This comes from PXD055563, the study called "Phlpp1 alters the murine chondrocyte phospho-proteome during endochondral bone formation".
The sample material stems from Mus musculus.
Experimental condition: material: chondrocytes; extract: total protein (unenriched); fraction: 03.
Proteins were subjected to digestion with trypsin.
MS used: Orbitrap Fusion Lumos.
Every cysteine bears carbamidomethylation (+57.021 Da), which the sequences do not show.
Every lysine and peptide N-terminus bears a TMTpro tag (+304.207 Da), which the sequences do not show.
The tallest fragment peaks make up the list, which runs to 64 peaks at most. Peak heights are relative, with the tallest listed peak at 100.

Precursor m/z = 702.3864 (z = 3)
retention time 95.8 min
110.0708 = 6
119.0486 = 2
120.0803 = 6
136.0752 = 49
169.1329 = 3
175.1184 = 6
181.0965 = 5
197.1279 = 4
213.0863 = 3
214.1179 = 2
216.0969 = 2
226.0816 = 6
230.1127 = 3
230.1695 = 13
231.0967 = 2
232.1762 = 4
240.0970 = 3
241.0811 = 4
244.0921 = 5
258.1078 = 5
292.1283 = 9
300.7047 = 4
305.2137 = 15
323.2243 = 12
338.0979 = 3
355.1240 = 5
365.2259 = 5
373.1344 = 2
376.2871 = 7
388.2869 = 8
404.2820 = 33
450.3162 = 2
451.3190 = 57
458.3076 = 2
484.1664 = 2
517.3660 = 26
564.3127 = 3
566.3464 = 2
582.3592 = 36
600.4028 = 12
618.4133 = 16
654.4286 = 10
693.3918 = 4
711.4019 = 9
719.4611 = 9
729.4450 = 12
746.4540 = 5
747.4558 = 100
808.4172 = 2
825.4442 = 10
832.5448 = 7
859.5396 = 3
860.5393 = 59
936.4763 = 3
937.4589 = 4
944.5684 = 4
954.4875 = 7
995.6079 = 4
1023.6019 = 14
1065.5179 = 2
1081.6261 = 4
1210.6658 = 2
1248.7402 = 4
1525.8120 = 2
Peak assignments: y1 (451.3190) | y2 (582.3592) | y3 (711.4019) | y4 (825.4442) | y5 (954.4875) | b1 (404.2820) | b2 (517.3660) | b3 (618.4133) | b4 (747.4558) | b5 (860.5393) | b6 (1023.6019) | y3-18 (693.3918) | y4-17 (808.4172) | y5-18 (936.4763) | y5-17 (937.4589) | y6-17 (1065.5179) | b3-18 (600.4028) | b4-18 (729.4450) | a1 (376.2871) | a4 (719.4611) | a5 (832.5448) | a6 (995.6079) | internal TE-18 (213.0863) | internal EN-28 (216.0969) | internal EN-18 (226.0816) | internal QE-28 (230.1127) | internal TE (231.0967) | internal QE-18 (240.0970) | internal EN (244.0921) | internal QE (258.1078) | internal YQ (292.1283) | internal ENE-18 (355.1240) | internal ENE (373.1344) | Imm-Y (136.0752) | tag ion (305.2137)
Candidates: {"VITELYQENEMK": "confident, 99%"}
PTMs: only the fixed ones
Precursor mass error: +0.1 ppm
Bond coverage: 11 of 11
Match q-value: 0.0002
Organism: Mus musculus
Observed mass: 2104.137 Da